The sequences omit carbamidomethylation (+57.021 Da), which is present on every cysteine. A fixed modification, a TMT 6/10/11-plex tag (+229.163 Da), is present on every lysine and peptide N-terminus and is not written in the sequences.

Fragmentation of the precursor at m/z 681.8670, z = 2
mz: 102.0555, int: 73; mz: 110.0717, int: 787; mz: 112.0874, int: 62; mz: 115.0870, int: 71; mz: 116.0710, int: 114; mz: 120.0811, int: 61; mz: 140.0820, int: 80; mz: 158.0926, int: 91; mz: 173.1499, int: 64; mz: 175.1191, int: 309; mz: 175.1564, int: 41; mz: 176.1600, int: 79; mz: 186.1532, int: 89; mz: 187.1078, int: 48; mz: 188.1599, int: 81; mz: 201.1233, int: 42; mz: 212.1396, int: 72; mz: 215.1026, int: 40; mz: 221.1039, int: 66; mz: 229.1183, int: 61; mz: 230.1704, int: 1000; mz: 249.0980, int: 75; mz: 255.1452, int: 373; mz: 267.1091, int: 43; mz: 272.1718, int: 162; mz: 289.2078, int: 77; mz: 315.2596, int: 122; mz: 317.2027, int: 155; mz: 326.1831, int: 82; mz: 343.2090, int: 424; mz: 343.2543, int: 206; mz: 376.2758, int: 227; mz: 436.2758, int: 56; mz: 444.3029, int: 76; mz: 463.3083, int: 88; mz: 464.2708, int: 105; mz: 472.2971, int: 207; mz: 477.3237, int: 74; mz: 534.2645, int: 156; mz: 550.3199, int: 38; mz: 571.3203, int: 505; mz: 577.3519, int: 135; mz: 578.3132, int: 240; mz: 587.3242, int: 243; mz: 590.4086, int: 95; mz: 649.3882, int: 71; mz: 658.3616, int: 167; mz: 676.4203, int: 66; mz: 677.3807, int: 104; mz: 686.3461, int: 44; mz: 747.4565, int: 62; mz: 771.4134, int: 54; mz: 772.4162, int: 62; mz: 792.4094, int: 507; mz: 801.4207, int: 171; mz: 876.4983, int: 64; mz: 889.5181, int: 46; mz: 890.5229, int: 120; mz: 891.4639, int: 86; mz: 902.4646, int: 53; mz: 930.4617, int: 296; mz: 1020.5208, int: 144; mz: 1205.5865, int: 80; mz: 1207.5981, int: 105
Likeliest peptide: SFNVDVEAPR (very strong)
Elemental formula: C57[13C]4H96N15[15N]O19; Precursor mass error: +3.8 ppm; Share of listed intensity explained: 49%; Cleavages seen: 8 of 9; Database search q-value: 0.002; Taxon: Mus musculus
Peak labels: 102.0555 -> Imm-E, 112.0874 -> Imm-R-NH3, 120.0811 -> Imm-F, 158.0926 -> y1-NH3, 175.1191 -> y1, 230.1704 -> tag ion, 255.1452 -> y2-NH3, 272.1718 -> y2, 289.2078 -> a1, 317.2027 -> b1, 326.1831 -> y3-NH3, 343.2090 -> y3, 436.2758 -> a2, 464.2708 -> b2, 550.3199 -> a3, 571.3203 -> y5, 578.3132 -> b3, 649.3882 -> a4, 677.3807 -> b4, 686.3461 -> y6, 792.4094 -> b5, 1020.5208 -> b7

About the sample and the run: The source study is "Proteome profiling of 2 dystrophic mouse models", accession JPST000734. Material from Mus musculus was analysed. Sample details: strain: C57BL/6 background; material: tibialis anterior muscle; health: mixed: healthy and Duchenne muscular dystrophy models; time: 80 weeks of age; multiplexed genotypes: wild type, mdx, mdx52 (3 mice each); fraction: IEF fraction 38. The sample was digested using trypsin. Tandem mass spectra were obtained on Q Exactive by means of HCD fragmentation.